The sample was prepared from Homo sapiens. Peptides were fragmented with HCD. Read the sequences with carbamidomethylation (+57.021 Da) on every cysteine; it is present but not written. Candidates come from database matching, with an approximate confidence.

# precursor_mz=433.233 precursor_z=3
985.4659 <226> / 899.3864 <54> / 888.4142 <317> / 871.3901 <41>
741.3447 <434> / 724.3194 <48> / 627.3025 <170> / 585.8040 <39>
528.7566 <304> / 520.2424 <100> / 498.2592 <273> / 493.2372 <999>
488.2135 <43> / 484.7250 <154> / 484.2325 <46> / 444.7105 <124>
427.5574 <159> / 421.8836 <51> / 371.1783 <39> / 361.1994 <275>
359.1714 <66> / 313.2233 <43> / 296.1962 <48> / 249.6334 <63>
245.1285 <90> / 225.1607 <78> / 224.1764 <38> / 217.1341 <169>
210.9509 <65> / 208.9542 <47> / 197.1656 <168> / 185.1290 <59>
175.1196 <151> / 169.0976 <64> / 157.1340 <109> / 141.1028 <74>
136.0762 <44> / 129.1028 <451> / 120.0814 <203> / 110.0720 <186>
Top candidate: KLAPFNEHWR
Confidence: almost certain
Not ruled out: none
Mods: none
Calculated mass: 1296.6727 Da
Explained intensity: 85%
Bonds covered: 8 of 9
Measured neutral mass: 1296.677 Da
Peak annotations:
- 110.07: immonium H
- 120.08: immonium F
- 141.10: internal-AP-CO
- 157.13: internal-LA-CO
- 169.10: internal-AP
- 175.12: y1
- 185.13: internal-LA
- 217.13: internal-PF-CO
- 224.18: b2-H2O
- 225.16: b2-NH3
- 245.13: internal-PF
- 249.63: y3++
- 296.20: b3-NH3
- 313.22: b3
- 359.17: internal-PFN
- 361.20: y2
- 371.18: y5++
- 427.56: precursor-NH3+++
- 444.71: y6++
- 484.23: y7-H2O++
- 484.73: y7-NH3++
- 488.21: internal-PFNE
- 493.24: y7++
- 498.26: y3
- 520.24: y8-NH3++
- 528.76: y8++
- 627.30: y4
- 724.32: y5-NH3
- 741.34: y5
- 871.39: y6-NH3
- 888.41: y6
- 985.47: y7